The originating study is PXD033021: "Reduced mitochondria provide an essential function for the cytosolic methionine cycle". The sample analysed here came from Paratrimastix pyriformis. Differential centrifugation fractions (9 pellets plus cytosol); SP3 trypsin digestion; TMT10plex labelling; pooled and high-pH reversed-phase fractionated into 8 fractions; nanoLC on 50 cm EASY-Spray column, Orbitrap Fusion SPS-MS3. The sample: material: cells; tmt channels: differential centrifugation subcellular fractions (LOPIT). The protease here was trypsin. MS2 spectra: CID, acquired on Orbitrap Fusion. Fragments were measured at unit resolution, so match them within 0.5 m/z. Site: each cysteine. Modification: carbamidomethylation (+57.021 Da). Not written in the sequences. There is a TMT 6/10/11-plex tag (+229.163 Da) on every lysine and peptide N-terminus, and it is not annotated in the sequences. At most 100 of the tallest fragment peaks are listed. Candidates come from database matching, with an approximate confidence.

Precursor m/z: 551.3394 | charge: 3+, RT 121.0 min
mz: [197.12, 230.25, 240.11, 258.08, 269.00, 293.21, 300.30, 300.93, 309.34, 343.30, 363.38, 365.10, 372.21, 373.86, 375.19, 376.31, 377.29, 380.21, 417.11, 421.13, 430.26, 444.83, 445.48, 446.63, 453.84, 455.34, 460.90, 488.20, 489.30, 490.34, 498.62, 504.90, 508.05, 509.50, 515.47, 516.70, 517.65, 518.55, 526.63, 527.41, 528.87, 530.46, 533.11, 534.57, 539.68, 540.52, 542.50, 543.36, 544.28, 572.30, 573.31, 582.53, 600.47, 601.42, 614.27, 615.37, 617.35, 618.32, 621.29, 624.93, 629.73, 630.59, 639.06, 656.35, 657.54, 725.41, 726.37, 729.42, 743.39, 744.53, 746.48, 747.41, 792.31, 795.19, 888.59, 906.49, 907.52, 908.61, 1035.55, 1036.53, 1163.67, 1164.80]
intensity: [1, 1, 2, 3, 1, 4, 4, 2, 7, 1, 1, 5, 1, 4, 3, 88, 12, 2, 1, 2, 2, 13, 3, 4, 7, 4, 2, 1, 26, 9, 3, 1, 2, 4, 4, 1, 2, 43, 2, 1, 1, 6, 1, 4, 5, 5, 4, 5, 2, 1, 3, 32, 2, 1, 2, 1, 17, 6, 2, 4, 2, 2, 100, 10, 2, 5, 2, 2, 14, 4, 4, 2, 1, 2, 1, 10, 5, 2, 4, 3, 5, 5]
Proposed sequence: ISILSYEQIK [99%]
Mods: only the fixed ones
Elemental formula: C71[13C]8H132N14[15N]2O21
Monoisotopic mass: 1650.9962 Da
Precursor error: +0.1 ppm
Intensity explained: 79%
Cleavages seen: 7 of 9
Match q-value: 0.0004
Order not shown by the fragments: I1-I3
Assignments: y3²⁺ 309.34; y4²⁺ 373.86; y1 376.31; y1 13C 377.29; b6-H2O²⁺ 444.83; b6²⁺ 453.84; y5²⁺ 455.34; y2 489.30; y2 13C 490.34; b7²⁺ 518.55; b3 543.36; b3 13C 544.28; b8-H2O²⁺ 573.31; b8²⁺ 582.53; y3 617.35; y3 13C 618.32; b9²⁺ 639.06; b4 656.35; b4 13C 657.54; b5-H2O 725.41; b5-H2O 13C 726.37; b5 743.39; b5 13C 744.53; y4 746.48; y4 13C 747.41; b6 906.49; b6 13C 907.52; b7 1035.55; b8 1163.67; b8 13C 1164.80